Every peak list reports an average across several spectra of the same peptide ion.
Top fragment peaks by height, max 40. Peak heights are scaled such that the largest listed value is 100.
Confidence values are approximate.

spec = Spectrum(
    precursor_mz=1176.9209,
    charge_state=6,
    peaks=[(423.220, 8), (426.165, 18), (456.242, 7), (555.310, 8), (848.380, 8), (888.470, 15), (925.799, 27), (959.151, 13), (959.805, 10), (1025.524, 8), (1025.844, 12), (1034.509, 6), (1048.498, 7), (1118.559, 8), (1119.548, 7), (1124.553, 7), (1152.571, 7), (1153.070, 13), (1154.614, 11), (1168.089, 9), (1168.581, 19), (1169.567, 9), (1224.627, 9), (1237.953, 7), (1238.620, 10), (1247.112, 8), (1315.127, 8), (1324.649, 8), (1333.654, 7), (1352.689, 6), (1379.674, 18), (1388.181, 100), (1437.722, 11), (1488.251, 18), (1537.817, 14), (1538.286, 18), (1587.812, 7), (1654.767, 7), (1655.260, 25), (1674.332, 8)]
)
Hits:
1. DYFPEPVTVSWNSGALTSGVHTFPAVLQ(deam)SSGLYSLSSVVTVPSSSLGTQTYIC(cam)NVNHKPSNTKVDK - very weak, 35%
2. DYFPEPVTVSWN(deam)SGALTSGVHTFPAVLQSSGLYSLSSVVTVPSSSLGTQTYIC(cam)NVNHKPSNTKVDK - very weak, 25%
Fragment ions under the best match: 888.470 y8, 423.220 y11^3+ +NHK, 456.242 y12^3+ +V, 1152.571 y20^2+, 1388.181 y25^2+, 925.799 y25^3+, 1437.722 y26^2+ +V, 1488.251 y27^2+ +T, 1537.817 y28^2+ +V, 1025.524 y28^3+, 1674.332 y31^2+ +SSV, 426.165 b3 +DYF, 848.380 b7, 1048.498 b9 +TV, 1247.112 b23^2+, 1379.674 y25-NH3^2+, 1025.844 y28^3+ M+1, 1153.070 y20^2+ M+1

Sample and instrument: Note that fragmentation was by HCD.